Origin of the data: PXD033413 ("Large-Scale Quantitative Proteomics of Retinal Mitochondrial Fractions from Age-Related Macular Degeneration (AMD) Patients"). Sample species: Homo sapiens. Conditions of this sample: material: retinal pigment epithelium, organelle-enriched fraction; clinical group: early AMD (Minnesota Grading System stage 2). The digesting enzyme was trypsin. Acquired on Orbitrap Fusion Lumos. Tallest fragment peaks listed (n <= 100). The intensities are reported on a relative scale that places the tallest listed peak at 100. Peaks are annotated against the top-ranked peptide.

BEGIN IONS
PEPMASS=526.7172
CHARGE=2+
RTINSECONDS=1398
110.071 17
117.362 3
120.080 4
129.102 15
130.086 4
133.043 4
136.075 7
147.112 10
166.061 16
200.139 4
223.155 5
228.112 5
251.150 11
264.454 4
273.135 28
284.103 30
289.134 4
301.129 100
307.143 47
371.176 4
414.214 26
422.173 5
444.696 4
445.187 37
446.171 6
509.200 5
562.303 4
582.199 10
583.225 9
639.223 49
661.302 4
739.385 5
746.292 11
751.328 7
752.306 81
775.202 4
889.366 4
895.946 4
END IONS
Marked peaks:
147.112 → y1
307.143 → y2
422.173 → y3
582.199 → y4
639.223 → y5
752.306 → y6
889.366 → y7
445.187 → y7 2+
301.129 → b2
414.214 → b3
746.292 → b6
129.102 → y1-H2O
130.086 → y1-NH3
289.134 → y2-H2O
273.135 → a2
223.155 → int(HL-CO)
251.150 → int(HL)
446.171 → int(LGC[Carbamidomethyl]N[Deamidated])
110.071 → imm. H
133.043 → imm. C(cam)
136.075 → imm. Y
Candidates:
- YHLGC[Carbamidomethyl]N[Deamidated]C[Carbamidomethyl]K: 99%
Elemental formula: C43H65N13O14S2
Precursor error: -1.6 ppm
Intensity explained: 80%
Bonds covered: 7 of 7
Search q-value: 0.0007
Protein: Metalloproteinase inhibitor 3 (TIMP3, P35625)
Residues the ladder does not order: none